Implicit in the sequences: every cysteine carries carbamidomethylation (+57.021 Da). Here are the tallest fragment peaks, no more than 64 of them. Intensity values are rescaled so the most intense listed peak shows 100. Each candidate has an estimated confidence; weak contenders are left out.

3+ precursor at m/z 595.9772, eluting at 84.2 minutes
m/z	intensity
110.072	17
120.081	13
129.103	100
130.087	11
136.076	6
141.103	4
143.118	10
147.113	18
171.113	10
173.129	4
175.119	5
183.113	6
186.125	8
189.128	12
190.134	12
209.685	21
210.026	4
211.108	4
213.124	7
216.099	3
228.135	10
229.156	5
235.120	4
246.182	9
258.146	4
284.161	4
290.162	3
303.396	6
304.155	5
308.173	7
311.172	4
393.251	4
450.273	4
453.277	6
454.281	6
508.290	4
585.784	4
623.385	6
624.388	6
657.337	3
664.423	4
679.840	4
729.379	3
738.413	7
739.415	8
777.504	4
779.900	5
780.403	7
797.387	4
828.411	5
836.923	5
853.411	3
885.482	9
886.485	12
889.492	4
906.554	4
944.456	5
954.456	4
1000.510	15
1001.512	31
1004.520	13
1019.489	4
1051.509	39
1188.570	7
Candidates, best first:
#1 INTVGIHPTTAEEFTR - 99%
PTMs: none | Formula: C78H124N22O26 | Calculated monoisotopic mass: 1784.9057 Da | Mass error: +2.3 ppm | Bond coverage: 9 of 15 | Neutral mass: 1784.910 Da
Peak identities:
1051.509,y9
110.072,imm(H)
120.081,imm(F)
228.135,b2
1188.570,y10
308.173,int GIH
780.403,y14++ M+1
779.900,y14++
828.411,y15-NH3++
836.923,y15++
175.119,y1
258.146,int TVG
585.784,y10-H2O++
954.456,y8
311.172,b3-H2O
679.840,y12++
211.108,b2-NH3
729.379,y13++
853.411,y7

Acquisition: The sample was taken from Drosophila melanogaster. Proteolysis: trypsin. The fragments were produced by HCD.